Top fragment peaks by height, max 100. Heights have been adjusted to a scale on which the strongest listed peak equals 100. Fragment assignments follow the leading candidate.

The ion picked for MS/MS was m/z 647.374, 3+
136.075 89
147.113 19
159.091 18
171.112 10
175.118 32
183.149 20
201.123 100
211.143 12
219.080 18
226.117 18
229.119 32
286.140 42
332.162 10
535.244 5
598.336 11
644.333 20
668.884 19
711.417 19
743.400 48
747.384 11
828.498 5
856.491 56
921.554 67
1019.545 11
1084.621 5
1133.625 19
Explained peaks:
175.118 → y1
598.336 → y4
711.417 → y5
921.554 → y7
1084.621 → y8
644.333 → b6
743.400 → b7
856.491 → b8
1019.545 → b9
183.149 → internal PL-CO
201.123 → internal SL
211.143 → internal PL
229.119 → internal LD
136.075 → Imm-Y
Peptide: RASLDTVIYPLIFLYR
Confidence: good
Lower-ranked matches: none found
Calculated monoisotopic mass: 1939.0931 Da
Cleavages seen: 7 of 15
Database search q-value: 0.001
Source protein: Uncharacterized protein (PP_1934, Q88LJ7)
Measured neutral mass: 1939.100 Da
Order taken from the database: R1-T6, P10-L11, F13-Y15

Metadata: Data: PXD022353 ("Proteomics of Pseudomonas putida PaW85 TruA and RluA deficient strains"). The sample material stems from Pseudomonas putida KT2440. Experimental condition: strain: PaW85 (KT2440 isogenic); material: whole cells; genotype: rluA deletion; medium: M9 glucose + casamino acids; time: mid-log phase. The sample was digested using trypsin. The instrument in this experiment was LTQ Orbitrap XL.